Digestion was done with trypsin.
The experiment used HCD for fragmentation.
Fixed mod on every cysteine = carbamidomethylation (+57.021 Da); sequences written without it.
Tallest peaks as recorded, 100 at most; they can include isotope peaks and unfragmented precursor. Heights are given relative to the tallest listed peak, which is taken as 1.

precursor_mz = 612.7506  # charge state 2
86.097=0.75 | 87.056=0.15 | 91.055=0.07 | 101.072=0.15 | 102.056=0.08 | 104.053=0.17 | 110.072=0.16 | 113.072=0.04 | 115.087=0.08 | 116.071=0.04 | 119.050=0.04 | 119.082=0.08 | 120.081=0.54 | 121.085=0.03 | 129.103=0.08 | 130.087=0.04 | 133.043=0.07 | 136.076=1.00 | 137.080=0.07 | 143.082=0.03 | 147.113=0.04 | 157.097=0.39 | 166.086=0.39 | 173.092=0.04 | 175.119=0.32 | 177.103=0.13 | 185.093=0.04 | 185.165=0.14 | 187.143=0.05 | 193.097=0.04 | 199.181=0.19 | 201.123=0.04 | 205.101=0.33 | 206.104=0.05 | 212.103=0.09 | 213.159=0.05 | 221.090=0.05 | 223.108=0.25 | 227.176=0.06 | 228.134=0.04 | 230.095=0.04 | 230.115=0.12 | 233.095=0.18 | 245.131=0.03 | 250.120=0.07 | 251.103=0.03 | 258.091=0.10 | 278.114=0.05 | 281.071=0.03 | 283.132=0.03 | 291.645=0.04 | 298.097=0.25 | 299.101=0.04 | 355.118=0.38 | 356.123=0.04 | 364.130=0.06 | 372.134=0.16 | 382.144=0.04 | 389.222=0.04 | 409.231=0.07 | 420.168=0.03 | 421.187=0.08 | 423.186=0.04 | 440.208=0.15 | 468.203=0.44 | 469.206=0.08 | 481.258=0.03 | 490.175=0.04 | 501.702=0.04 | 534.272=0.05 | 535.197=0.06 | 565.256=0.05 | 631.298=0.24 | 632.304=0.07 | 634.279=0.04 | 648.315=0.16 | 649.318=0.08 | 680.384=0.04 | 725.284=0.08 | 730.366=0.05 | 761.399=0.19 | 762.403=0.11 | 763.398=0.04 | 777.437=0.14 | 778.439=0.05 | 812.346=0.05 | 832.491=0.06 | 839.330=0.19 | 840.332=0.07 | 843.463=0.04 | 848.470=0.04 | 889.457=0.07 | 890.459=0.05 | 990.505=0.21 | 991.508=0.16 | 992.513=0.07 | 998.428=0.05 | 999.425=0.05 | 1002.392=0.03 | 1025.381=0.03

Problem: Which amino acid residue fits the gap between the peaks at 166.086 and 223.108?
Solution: Delta = 57.022; match: glycine (G) (residue mass 57.021).

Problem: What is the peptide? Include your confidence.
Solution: CHGLPCNYGF [0.99]

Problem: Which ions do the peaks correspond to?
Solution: {"136.076": "immonium Y", "86.097": "immonium L/I", "120.081": "immonium F", "468.203": "b4", "166.086": "y1", "355.118": "b3", "298.097": "b2", "223.108": "y2", "839.330": "b7", "110.072": "immonium H", "372.134": "int PCN", "440.208": "a4", "87.056": "immonium N", "258.091": "int PC", "725.284": "b6", "469.206": "b4 iso1", "137.080": "immonium Y iso1", "133.043": "a1", "250.120": "int NY-CO", "840.332": "b7 iso1", "535.197": "int PCNY", "221.090": "int YG", "565.256": "b5", "278.114": "int NY", "193.097": "int YG-CO", "356.123": "b3 iso1", "501.702": "b8++", "230.095": "int PC-CO", "299.101": "b2 iso1", "1002.392": "b8", "420.168": "b7++", "121.085": "immonium F iso1", "283.132": "b5++"}

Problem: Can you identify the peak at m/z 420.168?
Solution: m/z 420.168: b7++, the first 7 residues (CHGLPCN), charge 2+.